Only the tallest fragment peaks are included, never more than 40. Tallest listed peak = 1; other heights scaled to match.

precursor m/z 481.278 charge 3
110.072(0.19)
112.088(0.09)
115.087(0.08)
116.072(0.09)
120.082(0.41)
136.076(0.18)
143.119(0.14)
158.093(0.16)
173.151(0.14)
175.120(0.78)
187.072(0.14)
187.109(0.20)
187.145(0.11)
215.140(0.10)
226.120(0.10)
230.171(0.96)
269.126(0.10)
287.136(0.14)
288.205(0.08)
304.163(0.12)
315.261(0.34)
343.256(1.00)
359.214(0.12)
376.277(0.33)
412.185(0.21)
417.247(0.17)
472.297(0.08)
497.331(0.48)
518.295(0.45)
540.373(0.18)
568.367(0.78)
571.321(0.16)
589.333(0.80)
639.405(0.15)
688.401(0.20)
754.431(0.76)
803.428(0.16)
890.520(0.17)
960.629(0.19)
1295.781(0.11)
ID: (+229.16)-IPGAADVATLER
Match probability: 0.99
Modified residues: a TMT 6/10/11-plex tag on the N-terminus | Theoretical neutral mass: 1440.8139 Da | Matched intensity: 76% | Backbone bonds with an ion: 10 of 11 | Protein: Thiol:disulfide interchange protein (H16_A3331, Q0K6H1) | Protein's organism: Cupriavidus necator | Observed mass: 1440.812 Da | Residues whose order the peaks leave open: P2-G3
Labelled peaks:
110.072(0.19) "?"
112.088(0.09) "imm R-NH3"
115.087(0.08) "?"
116.072(0.09) "?"
120.082(0.41) "?"
136.076(0.18) "?"
143.119(0.14) "?"
158.093(0.16) "y1-NH3+"
173.151(0.14) "?"
175.120(0.78) "y1+"
187.072(0.14) "internal AD"
187.109(0.20) "?"
187.145(0.11) "internal TL-CO"
215.140(0.10) "internal TL"
226.120(0.10) "internal PGA"
230.171(0.96) "whole tag"
269.126(0.10) "?"
287.136(0.14) "y2-NH3+"
288.205(0.08) "?"
304.163(0.12) "y2+"
315.261(0.34) "a1+"
343.256(1.00) "b1+"
359.214(0.12) "?"
376.277(0.33) "?"
412.185(0.21) "internal PGAAD"
417.247(0.17) "y3+"
472.297(0.08) "?"
497.331(0.48) "b3+"
518.295(0.45) "y4+"
540.373(0.18) "a4+"
568.367(0.78) "b4+"
571.321(0.16) "y5-H2O+"
589.333(0.80) "y5+"
639.405(0.15) "b5+"
688.401(0.20) "y6+"
754.431(0.76) "b6+"
803.428(0.16) "y7+"
890.520(0.17) "?"
960.629(0.19) "?"
1295.781(0.11) "?"

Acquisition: The sample comes from Cupriavidus necator H16. Recorded for this sample: strain: H16; material: cells. Peptides were produced with trypsin as the protease. Instrument of acquisition: Q Exactive. Fragments with a clear isotope pattern were recalculated as singly charged ions.